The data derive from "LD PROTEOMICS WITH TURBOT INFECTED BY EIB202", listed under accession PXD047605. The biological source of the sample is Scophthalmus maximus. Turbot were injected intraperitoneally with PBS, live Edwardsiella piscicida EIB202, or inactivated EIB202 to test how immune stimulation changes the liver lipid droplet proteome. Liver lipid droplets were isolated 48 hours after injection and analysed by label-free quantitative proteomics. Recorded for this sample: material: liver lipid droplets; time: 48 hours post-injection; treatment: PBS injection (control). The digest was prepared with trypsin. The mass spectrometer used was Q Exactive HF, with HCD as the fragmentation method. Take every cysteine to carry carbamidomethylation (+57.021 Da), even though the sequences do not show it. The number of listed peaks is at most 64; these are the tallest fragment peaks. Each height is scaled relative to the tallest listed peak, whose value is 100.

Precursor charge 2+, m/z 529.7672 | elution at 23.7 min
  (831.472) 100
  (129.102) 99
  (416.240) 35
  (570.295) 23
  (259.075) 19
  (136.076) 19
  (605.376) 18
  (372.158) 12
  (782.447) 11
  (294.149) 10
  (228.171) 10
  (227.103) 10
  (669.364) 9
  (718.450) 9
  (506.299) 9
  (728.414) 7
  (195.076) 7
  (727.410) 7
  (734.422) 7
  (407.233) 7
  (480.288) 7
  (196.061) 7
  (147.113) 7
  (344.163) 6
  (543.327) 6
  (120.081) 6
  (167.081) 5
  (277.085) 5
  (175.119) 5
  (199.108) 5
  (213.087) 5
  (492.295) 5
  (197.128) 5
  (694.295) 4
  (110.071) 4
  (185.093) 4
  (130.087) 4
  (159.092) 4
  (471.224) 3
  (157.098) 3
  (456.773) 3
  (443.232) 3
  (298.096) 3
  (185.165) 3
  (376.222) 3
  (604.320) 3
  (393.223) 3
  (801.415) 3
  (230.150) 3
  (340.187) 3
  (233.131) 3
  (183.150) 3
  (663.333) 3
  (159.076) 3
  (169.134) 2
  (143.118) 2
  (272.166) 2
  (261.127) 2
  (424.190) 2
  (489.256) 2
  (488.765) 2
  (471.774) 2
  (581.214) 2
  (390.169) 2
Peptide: EM(ox)LVYIM(ox)K
Est. probability: 0.99
PTMs: oxidation on M2 and oxidation on M7
Chemical formula: C47H79N9O14S2
Monoisotopic mass: 1057.5188 Da
Intensity explained: 44%
Backbone bonds with an ion: 6 of 7
Measured neutral mass: 1057.520 Da
Residues the ladder does not order: E1-M2
Identified fragments: 129.102: y1-18; 130.087: y1-17; 136.076: immonium Y; 147.113: y1; 213.087: b2-64; 230.150: y2-64; 259.075: b2-18; 277.085: b2; 294.149: y2; 372.158: b3-18; 376.222: int(LVY); 390.169: b3; 407.233: y3; 424.190: int(YIM(ox)); 471.224: b4-18; 506.299: y4-64; 570.295: y4; 669.364: y5; 718.450: y6-64; 782.447: y6